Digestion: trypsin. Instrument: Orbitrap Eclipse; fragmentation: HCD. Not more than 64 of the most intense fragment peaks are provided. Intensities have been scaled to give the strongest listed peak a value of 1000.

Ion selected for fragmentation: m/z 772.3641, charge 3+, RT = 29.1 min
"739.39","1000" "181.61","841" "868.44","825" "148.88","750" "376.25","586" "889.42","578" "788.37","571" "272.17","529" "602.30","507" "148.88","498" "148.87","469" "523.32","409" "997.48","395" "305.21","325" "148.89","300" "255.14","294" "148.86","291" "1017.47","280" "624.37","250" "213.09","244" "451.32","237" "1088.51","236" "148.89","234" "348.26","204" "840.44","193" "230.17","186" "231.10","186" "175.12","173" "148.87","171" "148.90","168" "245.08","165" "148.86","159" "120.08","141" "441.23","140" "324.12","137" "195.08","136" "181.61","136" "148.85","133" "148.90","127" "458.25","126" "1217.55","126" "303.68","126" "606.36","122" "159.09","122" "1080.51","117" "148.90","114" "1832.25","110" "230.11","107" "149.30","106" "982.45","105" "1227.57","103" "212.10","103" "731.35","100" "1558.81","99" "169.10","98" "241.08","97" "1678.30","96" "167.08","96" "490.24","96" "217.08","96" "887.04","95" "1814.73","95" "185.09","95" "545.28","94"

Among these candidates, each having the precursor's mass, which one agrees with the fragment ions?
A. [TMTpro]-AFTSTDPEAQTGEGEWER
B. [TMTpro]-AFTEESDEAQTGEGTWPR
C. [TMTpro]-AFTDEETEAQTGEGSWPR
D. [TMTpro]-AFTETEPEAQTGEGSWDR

Choice C, [TMTpro]-AFTDEETEAQTGEGSWPR. In terms of matched b and y ions, the counts are 5 for A, 6 for B, 18 for C and 4 for D.

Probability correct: 99%
Assignments: 120.08 -> F immonium; 159.09 -> W immonium; 175.12 -> y1+; 212.10 -> int. QT-H2O; 213.09 -> int. ET-H2O; 217.08 -> int. TD; 230.11 -> int. QT; 231.10 -> int. ET; 245.08 -> int. DE; 255.14 -> y2-NH3+; 272.17 -> y2+; 305.21 -> intact tag; 348.26 -> a1+; 376.25 -> b1+; 441.23 -> y3-NH3+; 458.25 -> y3+; 523.32 -> b2+; 545.28 -> y4+; 602.30 -> y5+; 606.36 -> b3-H2O+; 624.37 -> b3+; 731.35 -> y6+; 739.39 -> b4+; 788.37 -> y7+; 840.44 -> a5+; 868.44 -> b5+; 889.42 -> y8+; 997.48 -> b6+; 1017.47 -> y9+; 1080.51 -> b7-H2O+; 1088.51 -> y10+; 1217.55 -> y11+; 1227.57 -> b8+